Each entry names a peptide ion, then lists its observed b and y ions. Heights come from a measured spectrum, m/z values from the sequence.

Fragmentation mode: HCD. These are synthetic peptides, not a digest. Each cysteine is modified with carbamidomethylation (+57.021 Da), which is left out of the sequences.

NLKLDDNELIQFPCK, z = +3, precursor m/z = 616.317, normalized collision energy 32
147.11 9 y1
202.60 2 y3 2+
228.13 8 b2
276.14 2 y4 2+
307.14 17 y2
356.23 3 b3
404.20 100 y3
407.21 3 b7 2+
469.31 4 b4
471.73 8 b8 2+
528.27 1 b9 2+
551.26 43 y4
679.32 29 y5
699.37 9 b6
792.41 40 y6
810.41 3 y13 2+
813.41 12 b7
905.49 12 y7
942.45 39 b8
1055.54 15 b9
1168.62 3 b10

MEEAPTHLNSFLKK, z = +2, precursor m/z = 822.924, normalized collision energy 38
147.11 35 y1
261.09 100 b2
275.21 29 y2
390.13 59 b3
461.17 10 b4
493.79 12 y8 2+
592.84 15 y10 2+
736.44 18 y6
796.33 15 b7
849.52 18 y7
909.41 12 b8
986.58 16 y8
1087.63 12 y9
1184.68 31 y10
1257.56 12 b11

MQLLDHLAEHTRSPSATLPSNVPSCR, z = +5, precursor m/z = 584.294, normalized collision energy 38
175.12 8 y1
260.12 14 y4 2+
309.66 1 y5 2+
335.15 3 y2
373.19 8 b3
422.18 17 y3
458.72 1 y8 2+
486.27 1 b4
519.23 100 y4
572.95 1 b15 3+
594.80 1 b10 2+
596.63 1 b16 3+
601.30 2 b5
601.30 2 y11 2+
618.30 4 y5
630.32 2 b17 3+
644.82 2 y12 2+
645.32 1 b11 2+
693.35 1 y13 2+
723.37 1 b12 2+
729.37 1 b20 3+
732.35 2 y6
736.86 1 y14 2+
738.36 3 b6
766.89 2 b13 2+
767.39 2 b21 3+
815.41 3 b14 2+
819.38 2 y7
851.44 3 b7
858.93 2 b15 2+
865.44 1 y16 2+
894.45 6 b16 2+
916.43 1 y8
922.48 2 b8
944.97 7 b17 2+
1001.51 4 b18 2+
1051.52 2 b9
1150.58 1 b21 2+
1188.58 1 b10
1248.64 1 b23 2+

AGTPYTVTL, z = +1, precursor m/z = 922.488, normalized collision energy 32
230.11 18 b3
233.15 45 y2
327.17 9 b4
490.23 33 b5
591.28 36 b6
690.35 30 b7
693.38 100 y6
791.39 12 b8
794.43 4 y7

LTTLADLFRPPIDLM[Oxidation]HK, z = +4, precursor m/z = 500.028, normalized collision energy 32
147.11 7 y1
215.14 43 b2
272.65 6 y4 2+
284.17 18 y2
316.19 4 b3
330.16 1 y5 2+
431.21 7 y3
461.59 1 y11 3+
483.76 4 y8 2+
499.93 1 y12 3+
500.31 5 b5
516.30 1 b9 2+
544.29 17 y4
561.31 1 y14 3+
561.81 8 y9 2+
615.33 2 b6
635.34 30 y10 2+
659.32 14 y5
691.88 28 y11 2+
727.41 2 b13 2+
749.40 49 y12 2+
784.92 100 y13 2+
841.46 23 y14 2+
869.45 1 y7
891.98 1 y15 2+
966.51 9 y8

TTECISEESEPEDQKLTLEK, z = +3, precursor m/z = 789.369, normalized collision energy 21
147.11 3 y1
203.10 30 b2
332.15 7 b3
430.27 2 y7 2+
490.29 2 y4
492.18 12 b4
600.83 23 y10 2+
605.26 15 b5
665.35 5 y11 2+
692.29 3 b6
708.86 12 y12 2+
773.39 18 y13 2+
821.33 3 b7
837.91 16 y14 2+
859.52 2 y7
881.42 100 y15 2+
937.97 31 y16 2+
950.38 2 b8
1017.98 41 y17 2+
1045.98 1 b18 2+
1082.50 63 y18 2+
1133.03 3 y19 2+
1166.45 3 b10
1200.65 6 y10